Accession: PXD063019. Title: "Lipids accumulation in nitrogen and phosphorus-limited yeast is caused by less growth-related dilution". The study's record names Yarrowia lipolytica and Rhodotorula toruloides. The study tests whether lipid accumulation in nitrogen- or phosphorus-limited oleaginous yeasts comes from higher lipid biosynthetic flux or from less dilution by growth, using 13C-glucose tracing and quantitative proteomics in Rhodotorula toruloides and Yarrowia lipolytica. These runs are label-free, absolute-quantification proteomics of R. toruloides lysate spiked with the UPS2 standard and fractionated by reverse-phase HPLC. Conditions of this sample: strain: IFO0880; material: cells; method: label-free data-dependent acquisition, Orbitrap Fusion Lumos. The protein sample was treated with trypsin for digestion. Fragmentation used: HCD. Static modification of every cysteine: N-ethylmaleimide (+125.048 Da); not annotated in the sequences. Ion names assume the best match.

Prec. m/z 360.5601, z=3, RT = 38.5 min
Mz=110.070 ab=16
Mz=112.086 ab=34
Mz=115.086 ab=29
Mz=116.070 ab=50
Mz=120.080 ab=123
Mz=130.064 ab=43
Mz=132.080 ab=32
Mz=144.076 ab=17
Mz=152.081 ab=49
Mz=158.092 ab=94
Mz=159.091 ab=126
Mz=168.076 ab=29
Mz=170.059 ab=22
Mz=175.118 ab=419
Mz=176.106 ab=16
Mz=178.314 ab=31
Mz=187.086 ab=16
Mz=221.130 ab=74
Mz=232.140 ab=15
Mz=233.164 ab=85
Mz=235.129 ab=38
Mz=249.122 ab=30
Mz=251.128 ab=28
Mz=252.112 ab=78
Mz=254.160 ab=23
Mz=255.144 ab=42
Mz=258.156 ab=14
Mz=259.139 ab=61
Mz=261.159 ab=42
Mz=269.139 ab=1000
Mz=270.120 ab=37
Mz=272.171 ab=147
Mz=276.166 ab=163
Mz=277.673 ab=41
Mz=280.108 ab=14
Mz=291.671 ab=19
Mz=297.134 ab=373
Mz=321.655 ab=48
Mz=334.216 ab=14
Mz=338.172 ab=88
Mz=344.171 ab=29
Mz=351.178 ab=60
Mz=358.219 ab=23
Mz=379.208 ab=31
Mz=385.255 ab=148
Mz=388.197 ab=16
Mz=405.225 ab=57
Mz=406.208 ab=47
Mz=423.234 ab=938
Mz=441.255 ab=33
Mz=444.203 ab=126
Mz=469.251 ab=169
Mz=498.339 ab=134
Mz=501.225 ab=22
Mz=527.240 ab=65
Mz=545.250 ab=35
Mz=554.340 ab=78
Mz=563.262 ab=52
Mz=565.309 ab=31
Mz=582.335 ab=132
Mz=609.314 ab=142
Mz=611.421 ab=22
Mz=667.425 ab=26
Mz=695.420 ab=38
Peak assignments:
- 175.118: y(1) +R
- 272.171: y(2) +P
- 385.255: y(3) +L
- 498.339: y(4) +L
- 611.421: y(5) +L
- 254.160: b(2) +PR
- 469.251: b(4) +SQ
- 235.129: b(4)^2+
- 582.335: b(5) +L
- 291.671: b(5)^2+
- 695.420: b(6) +L
- 158.092: y(1)-NH3
- 255.144: y(2)-NH3
- 565.309: b(5)-NH3
- 441.255: a(4)
- 554.340: a(5)
- 667.425: a(6)
- 112.086: R-NH3 immonium
Proposed peptides:
* PRSQLLLPR | 0.99
Molecular formula: C48H86N16O12
Theoretical neutral mass: 1078.6611 Da
Mass error: -2.4 ppm
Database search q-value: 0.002